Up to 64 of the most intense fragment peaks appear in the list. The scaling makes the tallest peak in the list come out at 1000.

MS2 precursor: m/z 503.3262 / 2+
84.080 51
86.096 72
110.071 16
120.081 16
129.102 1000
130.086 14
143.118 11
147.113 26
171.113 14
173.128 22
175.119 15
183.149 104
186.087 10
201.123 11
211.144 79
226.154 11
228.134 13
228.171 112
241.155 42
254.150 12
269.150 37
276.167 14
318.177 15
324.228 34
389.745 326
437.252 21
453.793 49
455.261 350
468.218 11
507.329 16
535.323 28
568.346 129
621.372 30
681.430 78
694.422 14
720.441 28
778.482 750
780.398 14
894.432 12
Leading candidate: VKPLLPGGPK
Estimated confidence: 0.99
Modified residues: none
Monoisotopic mass: 1004.6383 Da
Bonds covered: 6 of 9
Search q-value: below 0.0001
Order not fixed by the main ion series: P6-P9
Labelled peaks:
- 129.102: y1-H2O
- 778.482: y8
- 455.261: y5
- 389.745: y8^2
- 568.346: y6
- 228.171: b2
- 211.144: b2-NH3
- 681.430: y7
- 86.096: imm. L/I
- 84.080: imm. K-NH3
- 453.793: y9^2
- 324.228: PLL internal
- 535.323: PLLPGG internal
- 147.113: y1
- 130.086: y1-NH3
- 228.134: y5^2
- 226.154: y2-H2O

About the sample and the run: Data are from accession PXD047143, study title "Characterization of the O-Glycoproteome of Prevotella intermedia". Sample organism: Prevotella intermedia ATCC 25611 = DSM 20706. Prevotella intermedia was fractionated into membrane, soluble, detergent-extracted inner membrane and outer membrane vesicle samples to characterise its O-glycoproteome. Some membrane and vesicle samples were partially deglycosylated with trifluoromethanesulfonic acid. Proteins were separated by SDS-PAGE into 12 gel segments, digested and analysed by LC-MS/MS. Experimental condition: strain: ATCC 25611. The digesting enzyme was trypsin. The experiment used Orbitrap Fusion Lumos as its mass spectrometer.